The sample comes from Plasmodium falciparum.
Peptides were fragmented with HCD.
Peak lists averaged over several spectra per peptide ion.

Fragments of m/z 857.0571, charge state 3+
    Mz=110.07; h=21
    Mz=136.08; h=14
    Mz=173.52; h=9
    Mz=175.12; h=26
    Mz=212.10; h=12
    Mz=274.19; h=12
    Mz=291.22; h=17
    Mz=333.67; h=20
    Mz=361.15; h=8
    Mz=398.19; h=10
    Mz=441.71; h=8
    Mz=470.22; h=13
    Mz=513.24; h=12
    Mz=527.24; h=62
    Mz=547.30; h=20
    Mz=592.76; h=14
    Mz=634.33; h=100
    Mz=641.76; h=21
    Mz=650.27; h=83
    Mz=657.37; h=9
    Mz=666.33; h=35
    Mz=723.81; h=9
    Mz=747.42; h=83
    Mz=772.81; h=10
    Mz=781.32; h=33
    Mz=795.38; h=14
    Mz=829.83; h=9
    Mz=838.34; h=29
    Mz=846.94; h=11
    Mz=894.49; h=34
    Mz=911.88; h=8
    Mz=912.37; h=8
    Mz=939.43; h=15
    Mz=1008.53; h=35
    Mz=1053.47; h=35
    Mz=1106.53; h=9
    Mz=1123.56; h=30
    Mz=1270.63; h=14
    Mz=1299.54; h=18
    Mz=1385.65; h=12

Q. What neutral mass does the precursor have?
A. (m/z − 1.00728) × 3 = 2568.149 Da.

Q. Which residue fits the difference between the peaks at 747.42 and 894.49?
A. The interval measures 147.07 and matches phenylalanine (F), residue mass 147.07.

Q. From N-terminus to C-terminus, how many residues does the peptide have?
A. It has 20 residues.

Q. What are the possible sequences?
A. {"(itraq4)-RYSDESGNMDFDNFISC(cam)LVR": "99%"}

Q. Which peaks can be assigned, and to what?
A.
| m/z | ion |
|---|---|
| 136.08 | immonium Y |
| 175.12 | y_1 |
| 274.19 | y_2 |
| 333.67 | b_4++ |
| 361.15 | ISC(cam) internal |
| 398.19 | b_5++ |
| 441.71 | b_6++ |
| 470.22 | b_7++ |
| 527.24 | b_8++ |
| 547.30 | y_4 |
| 592.76 | b_9++ |
| 634.33 | y_5 |
| 641.76 | b_10-NH3++ |
| 650.27 | b_10++ |
| 666.33 | b_4 |
| 723.81 | b_11++ |
| 747.42 | y_6 |
| 772.81 | b_12-NH3++ |
| 781.32 | b_12++ |
| 795.38 | b_5 |
| 829.83 | b_13-NH3++ |
| 838.34 | b_13++ |
| 894.49 | y_7 |
| 911.88 | b_14++ |
| 912.37 | b_14++ 13C |
| 939.43 | b_7 |
| 1008.53 | y_8 |
| 1053.47 | b_8 |
| 1106.53 | y_9-NH3 |
| 1123.56 | y_9 |
| 1270.63 | y_10 |
| 1299.54 | b_10 |
| 1385.65 | y_11 |

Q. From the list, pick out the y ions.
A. y1, y2, y4, y5, y6, y7, y8, y9, y10 and y11.

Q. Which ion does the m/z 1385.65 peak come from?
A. m/z: 1385.65 | Ion: y_11 | Description: the last 11 residues (DFDNFISCLVR), charge 1+